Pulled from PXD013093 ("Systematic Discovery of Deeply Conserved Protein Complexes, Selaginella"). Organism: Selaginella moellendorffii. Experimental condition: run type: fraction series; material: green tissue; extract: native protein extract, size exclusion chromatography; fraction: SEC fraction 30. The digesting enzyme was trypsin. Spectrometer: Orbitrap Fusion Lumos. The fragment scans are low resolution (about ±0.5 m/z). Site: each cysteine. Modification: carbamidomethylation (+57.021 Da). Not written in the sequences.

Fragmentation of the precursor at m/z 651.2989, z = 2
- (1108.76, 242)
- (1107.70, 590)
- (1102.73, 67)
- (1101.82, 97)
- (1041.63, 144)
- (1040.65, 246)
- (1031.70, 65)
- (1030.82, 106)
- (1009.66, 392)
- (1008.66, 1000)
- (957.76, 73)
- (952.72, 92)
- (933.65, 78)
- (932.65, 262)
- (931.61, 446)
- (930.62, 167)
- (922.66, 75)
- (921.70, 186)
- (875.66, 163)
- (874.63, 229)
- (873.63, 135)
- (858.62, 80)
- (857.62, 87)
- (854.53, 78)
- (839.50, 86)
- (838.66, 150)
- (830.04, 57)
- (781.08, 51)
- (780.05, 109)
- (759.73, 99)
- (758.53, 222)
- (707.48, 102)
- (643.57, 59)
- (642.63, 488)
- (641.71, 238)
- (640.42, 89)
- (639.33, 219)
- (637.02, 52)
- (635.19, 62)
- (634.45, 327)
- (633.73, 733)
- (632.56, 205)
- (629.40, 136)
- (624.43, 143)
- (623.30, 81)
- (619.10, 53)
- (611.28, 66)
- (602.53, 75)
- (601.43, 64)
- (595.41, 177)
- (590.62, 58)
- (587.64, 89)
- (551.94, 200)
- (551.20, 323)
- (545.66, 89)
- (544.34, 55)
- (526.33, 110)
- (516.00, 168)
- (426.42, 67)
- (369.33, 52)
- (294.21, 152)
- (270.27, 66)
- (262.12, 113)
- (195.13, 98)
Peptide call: GHVSYYFADSR
P(correct): 0.99
Modified residues: none
Molecular formula: C59H80N16O18
Calculated monoisotopic mass: 1300.5836 Da
Bond coverage: 7 of 10
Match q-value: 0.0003
Assigned peaks:
- 595.41: y5
- 758.53: y6
- 921.70: y7
- 1008.66: y8
- 1107.70: y9
- 195.13: b2
- 294.21: b3
- 544.34: b5
- 707.48: b6
- 854.53: b7
- 1040.65: b9
- 526.33: b5-H2O
- 642.63: precursor-H2O++
- 922.66: y7 isotope
- 1009.66: y8 isotope
- 1041.63: b9 isotope
- 1108.76: y9 isotope